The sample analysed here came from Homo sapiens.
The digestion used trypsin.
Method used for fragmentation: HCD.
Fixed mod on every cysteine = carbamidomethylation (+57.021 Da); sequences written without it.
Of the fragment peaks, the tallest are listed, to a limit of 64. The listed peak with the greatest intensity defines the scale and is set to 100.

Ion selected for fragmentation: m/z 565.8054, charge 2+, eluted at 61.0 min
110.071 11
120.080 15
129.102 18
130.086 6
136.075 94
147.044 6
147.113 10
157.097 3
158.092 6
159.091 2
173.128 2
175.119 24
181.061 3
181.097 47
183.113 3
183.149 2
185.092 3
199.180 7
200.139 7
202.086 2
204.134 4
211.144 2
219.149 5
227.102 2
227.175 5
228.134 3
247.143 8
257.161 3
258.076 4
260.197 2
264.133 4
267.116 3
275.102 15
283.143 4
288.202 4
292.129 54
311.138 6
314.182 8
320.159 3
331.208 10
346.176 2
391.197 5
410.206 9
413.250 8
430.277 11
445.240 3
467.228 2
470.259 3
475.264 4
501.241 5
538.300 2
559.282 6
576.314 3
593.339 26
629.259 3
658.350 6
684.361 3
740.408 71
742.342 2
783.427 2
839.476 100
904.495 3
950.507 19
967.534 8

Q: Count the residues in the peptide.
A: Residue count: 9.

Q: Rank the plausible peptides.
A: YQVFYVGVR
Probability correct: 99%

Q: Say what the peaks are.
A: y1 175.119, y3 331.208, y4 430.277, y5 593.339, y6 740.408, y7 839.476, y8 967.534, b2 292.129, b3 391.197, y1-NH3 158.092, y2-NH3 257.161, y3-NH3 314.182, y4-NH3 413.250, y5-NH3 576.314, y8-NH3 950.507, b2-NH3 275.102, a2 264.133, int. VG-CO 129.102, int. VG 157.097, int. QV-CO 200.139, int. VF-CO 219.149, int. QV 228.134, int. VF 247.143, int. FY-CO 283.143, int. FY 311.138, int. YVG 320.159, int. VFY 410.206, int. FYVG 467.228, imm(F) 120.080, imm(Y) 136.075

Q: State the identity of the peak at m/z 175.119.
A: Ion y1 is the peak at m/z 175.119: the last residue (R), charge 1+.

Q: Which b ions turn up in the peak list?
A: b2 and b3.